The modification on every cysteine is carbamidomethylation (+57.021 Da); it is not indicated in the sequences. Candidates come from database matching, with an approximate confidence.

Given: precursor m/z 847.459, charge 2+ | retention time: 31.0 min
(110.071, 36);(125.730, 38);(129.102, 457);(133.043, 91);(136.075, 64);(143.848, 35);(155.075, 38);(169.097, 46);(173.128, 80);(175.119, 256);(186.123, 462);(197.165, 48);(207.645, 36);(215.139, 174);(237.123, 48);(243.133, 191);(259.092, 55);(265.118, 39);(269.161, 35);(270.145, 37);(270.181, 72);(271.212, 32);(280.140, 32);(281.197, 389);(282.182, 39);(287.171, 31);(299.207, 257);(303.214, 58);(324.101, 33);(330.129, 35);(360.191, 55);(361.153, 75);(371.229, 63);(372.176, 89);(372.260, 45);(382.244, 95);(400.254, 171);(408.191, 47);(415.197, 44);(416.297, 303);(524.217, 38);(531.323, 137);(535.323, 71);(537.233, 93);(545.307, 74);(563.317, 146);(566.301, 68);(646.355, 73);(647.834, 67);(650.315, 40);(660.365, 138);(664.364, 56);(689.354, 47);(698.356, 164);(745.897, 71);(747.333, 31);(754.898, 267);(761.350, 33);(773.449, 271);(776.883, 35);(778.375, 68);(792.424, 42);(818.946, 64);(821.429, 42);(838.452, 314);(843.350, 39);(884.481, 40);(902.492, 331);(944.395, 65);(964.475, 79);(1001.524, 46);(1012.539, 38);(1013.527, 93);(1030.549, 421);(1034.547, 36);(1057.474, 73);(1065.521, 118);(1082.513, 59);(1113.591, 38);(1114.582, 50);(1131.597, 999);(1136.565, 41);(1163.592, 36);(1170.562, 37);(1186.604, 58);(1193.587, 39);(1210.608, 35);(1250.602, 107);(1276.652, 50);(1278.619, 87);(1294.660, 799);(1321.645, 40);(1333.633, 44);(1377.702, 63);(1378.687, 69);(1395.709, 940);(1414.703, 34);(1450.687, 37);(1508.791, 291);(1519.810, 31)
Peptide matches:
- GKLTYTQQ[Deamidated]LEDLKR (prob. 99%)
Calculated monoisotopic mass: 1692.9046 Da
Assignments: immonium Y 136.075; b2-NH3 169.097; y1 175.119; b2 186.123; internal-LT 215.139; internal-TY-CO 237.123; internal-Q[Deamidated]L 243.133; internal-TY 265.118; a3 271.212; b3-H2O 281.197; b3-NH3 282.182; b3 299.207; y2 303.214; internal-Q[Deamidated]LE 372.176; a4 372.260; b4-H2O 382.244; b4 400.254; y3 416.297; y4 531.323; a5 535.323; b5-H2O 545.307; b5 563.317; y9(2+) 566.301; b6-H2O 646.355; y10(2+) 647.834; y5 660.365; b6 664.364; y11-H2O(2+) 689.354; y11(2+) 698.356; y12-H2O(2+) 745.897; y12(2+) 754.898; y6 773.449; b7 792.424; y13(2+) 818.946; prec-H2O(2+) 838.452; y7-H2O 884.481; y7 902.492; y8-H2O 1012.539; y8-NH3 1013.527; y8 1030.549; b9 1034.547; y9-H2O 1113.591; y9 1131.597; b10 1163.592; y10-H2O 1276.652; b11 1278.619; y10 1294.660; y11-H2O 1377.702; y11-NH3 1378.687; y11 1395.709; y12 1508.791; b13 1519.810

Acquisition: Material from Homo sapiens was analysed. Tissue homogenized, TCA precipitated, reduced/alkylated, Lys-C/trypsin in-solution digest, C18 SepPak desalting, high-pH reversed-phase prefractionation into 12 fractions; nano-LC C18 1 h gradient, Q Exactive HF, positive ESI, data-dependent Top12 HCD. Recorded for this sample: material: right atrium biopsy; clinical group: mitral valve regurgitation; fraction: 8. Digestion: trypsin. The fragments were produced by HCD.